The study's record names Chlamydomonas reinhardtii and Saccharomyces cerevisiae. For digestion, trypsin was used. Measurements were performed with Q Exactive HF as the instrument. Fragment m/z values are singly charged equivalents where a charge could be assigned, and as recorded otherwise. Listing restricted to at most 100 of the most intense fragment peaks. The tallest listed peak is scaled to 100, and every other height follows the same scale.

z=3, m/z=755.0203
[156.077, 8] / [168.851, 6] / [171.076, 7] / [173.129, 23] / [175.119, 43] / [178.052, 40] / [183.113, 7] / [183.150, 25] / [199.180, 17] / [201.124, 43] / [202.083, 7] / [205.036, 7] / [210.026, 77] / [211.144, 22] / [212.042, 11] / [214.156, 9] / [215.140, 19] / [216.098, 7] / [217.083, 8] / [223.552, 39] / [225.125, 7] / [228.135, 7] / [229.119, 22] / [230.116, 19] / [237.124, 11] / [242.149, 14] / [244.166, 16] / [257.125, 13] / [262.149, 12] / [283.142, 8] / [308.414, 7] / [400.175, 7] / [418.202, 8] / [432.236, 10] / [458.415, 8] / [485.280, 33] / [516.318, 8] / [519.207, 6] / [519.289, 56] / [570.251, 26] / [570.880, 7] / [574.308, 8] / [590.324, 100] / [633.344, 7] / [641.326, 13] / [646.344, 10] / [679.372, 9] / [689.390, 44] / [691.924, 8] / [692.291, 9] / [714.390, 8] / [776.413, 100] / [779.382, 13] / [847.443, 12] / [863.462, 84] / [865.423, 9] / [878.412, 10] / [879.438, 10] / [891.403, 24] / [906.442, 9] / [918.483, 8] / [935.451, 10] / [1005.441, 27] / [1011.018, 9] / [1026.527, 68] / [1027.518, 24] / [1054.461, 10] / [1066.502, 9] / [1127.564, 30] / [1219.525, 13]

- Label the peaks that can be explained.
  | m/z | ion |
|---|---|
| 175.119 | y1 +R |
| 262.149 | y2 +S |
| 519.289 | y5 +GTV |
| 590.324 | y6 +A |
| 689.390 | y7 +V |
| 776.413 | y8 +S |
| 863.462 | y9 +S |
| 432.236 | y9++ |
| 1026.527 | y10 +Y |
| 1127.564 | y11 +T |
| 891.403 | b8 |
| 1005.441 | b9 +N |
| 865.423 | y16-H2O++ |
| 1219.525 | b11-H2O |
| 692.291 | b12-NH3++ |
| 173.129 | internal TV-CO |
| 183.113 | internal TV-H2O |
| 201.124 | internal TV |
| 228.135 | internal VAG |
| 229.119 | internal LD |

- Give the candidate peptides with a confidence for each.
  GHGTYFLDNMTYSSVAGTVSR
Probability correct: 99%

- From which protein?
  Exosome complex component RRP4 (RRP4, P38792, Saccharomyces cerevisiae), residues 70 to 90.

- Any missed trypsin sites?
  Count: 0.